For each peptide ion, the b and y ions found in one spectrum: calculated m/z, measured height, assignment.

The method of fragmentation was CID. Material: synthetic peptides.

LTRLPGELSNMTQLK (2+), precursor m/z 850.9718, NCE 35
[260.1969,13] [y(2)] [371.2401,56] [b(3)] [384.2242,2] [b(7)++]
[388.2554,9] [y(3)] [411.2129,1] [y(7)++] [440.7662,4] [b(8)++]
[467.7549,7] [y(8)++] [484.2822,49] [b(9)++] [484.3242,49] [b(4)]
[489.3031,23] [y(4)] [532.2762,8] [y(9)++] [541.3036,10] [b(10)++]
[581.3770,8] [b(5)] [606.8239,24] [b(11)++] [609.3134,7] [y(11)++]
[620.3436,18] [y(5)] [638.3984,12] [b(6)] [657.3477,36] [b(12)++]
[665.8554,13] [y(12)++] [721.3770,67] [b(13)++] [734.3865,22] [y(6)]
[743.9059,35] [y(13)++] [767.4410,87] [b(7)] [777.9191,51] [b(14)++]
[794.4298,23] [y(14)++] [821.4186,47] [y(7)] [880.5251,57] [b(8)]
[934.5026,51] [y(8)] [967.5571,29] [b(9)] [1063.5452,10] [y(9)]
[1081.6000,48] [b(10)] [1120.5667,11] [y(10)] [1212.6405,55] [b(11)]
[1217.6195,100] [y(11)] [1313.6882,53] [b(12)] [1330.7035,33] [y(12)]
[1441.7468,84] [b(13)] [1486.8046,1] [y(13)] [1554.8308,60] [b(14)]
[1587.8523,1] [y(14)]

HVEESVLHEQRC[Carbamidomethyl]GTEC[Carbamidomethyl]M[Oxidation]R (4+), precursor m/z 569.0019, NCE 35
[175.1190,2] [y(1)] [237.1346,28] [b(2)] [248.1135,2] [b(4)++]
[291.6295,1] [b(5)++] [306.1174,1] [y(4)++] [311.1592,2] [b(8)+++]
[322.1544,1] [y(2)] [341.1638,1] [b(6)++] [354.1735,1] [b(9)+++]
[366.1772,3] [b(3)] [385.1520,1] [y(6)++] [397.7058,1] [b(7)++]
[405.1672,1] [y(9)+++] [448.1814,2] [y(10)+++] [448.8933,9] [b(11)+++]
[465.1673,3] [y(7)++] [466.2352,28] [b(8)++] [482.1850,13] [y(3)]
[493.8677,82] [y(11)+++] [495.2198,16] [b(4)] [502.2369,11] [b(12)+++]
[521.2441,11] [b(13)+++] [530.7565,29] [b(9)++] [543.2179,9] [y(8)++]
[554.9266,17] [b(14)+++] [564.5852,1] [y(13)+++] [582.2518,10] [b(5)]
[593.5959,25] [y(14)+++] [594.7858,5] [b(10)++] [597.9408,16] [b(15)+++]
[607.2472,43] [y(9)++] [611.2276,5] [y(4)] [636.6101,11] [y(15)+++]
[651.2844,10] [b(16)+++] [671.7685,64] [y(10)++] [672.8364,13] [b(11)++]
[679.6243,97] [y(16)+++] [681.3203,31] [b(6)] [700.2961,4] [b(17)+++]
[712.2753,3] [y(5)] [712.6471,66] [y(17)+++] [740.2979,100] [y(11)++]
[769.2968,5] [y(6)] [781.3624,1] [b(13)++] [794.4043,31] [b(7)]
[796.8400,29] [y(12)++] [831.8863,1] [b(14)++] [896.4076,2] [b(15)++]
[929.3274,2] [y(7)] [931.4632,2] [b(8)] [976.4229,1] [b(16)++]
[1049.9406,1] [b(17)++] [1068.4670,1] [y(17)++]

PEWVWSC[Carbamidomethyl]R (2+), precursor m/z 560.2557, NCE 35
[175.1190,1] [y(1)] [227.1026,31] [b(2)] [335.1496,5] [y(2)]
[354.1683,1] [y(5)++] [413.1819,36] [b(3)] [422.1816,31] [y(3)]
[447.2080,3] [y(6)++] [511.7293,1] [y(7)++] [512.2504,31] [b(4)]
[608.2609,93] [y(4)] [698.3297,12] [b(5)] [707.3293,44] [y(5)]
[785.3617,3] [b(6)] [893.4087,100] [y(6)] [945.3923,1] [b(7)]
[1022.4512,11] [y(7)]